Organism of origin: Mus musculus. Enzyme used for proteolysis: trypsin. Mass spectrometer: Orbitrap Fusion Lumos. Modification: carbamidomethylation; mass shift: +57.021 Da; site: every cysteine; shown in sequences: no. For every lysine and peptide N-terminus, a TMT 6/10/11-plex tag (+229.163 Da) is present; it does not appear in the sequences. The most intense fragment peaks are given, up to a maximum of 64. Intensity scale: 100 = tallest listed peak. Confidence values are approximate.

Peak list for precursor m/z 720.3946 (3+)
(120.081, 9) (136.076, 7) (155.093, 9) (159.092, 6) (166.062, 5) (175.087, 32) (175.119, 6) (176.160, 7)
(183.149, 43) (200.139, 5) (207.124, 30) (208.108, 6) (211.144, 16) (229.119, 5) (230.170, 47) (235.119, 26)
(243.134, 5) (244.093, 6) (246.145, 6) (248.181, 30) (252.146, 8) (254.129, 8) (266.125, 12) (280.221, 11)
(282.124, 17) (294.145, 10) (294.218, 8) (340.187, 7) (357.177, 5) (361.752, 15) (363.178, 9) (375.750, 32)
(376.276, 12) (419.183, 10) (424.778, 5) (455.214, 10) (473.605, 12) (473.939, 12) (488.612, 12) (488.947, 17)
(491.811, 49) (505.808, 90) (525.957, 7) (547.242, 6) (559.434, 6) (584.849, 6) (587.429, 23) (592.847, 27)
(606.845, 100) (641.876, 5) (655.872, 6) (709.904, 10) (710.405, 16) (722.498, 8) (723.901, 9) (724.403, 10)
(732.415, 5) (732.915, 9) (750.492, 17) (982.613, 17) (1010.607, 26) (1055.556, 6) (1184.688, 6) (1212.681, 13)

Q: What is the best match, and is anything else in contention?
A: KYPYW(ox)PHQPIENL
Assignment confidence: 90%

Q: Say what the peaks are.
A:
136.076	immonium Y
159.092	immonium W
229.119	y2-NH3
230.170	intact tag
246.145	y2
294.218	b1(2+)
340.187	internal-PIE
357.177	y3-H2O
363.178	internal-PHQ
375.750	b2(2+)
505.808	b4(2+)
559.434	a1
587.429	b1
606.845	b5(2+)
722.498	a2
723.901	b7(2+)
724.403	b7(2+) iso1
750.492	b2
982.613	a4
1010.607	b4
1184.688	a5
1212.681	b5

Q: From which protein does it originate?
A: ATP synthase peripheral stalk subunit d, mitochondrial (Atp5pd, Q9DCX2), residues 149 to 161.

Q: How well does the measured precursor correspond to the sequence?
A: Expected m/z 720.3945; deviation +0.1 ppm.

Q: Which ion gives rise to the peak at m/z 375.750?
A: That peak, m/z 375.750, is b2(2+): the first 2 residues (KY), charge 2+.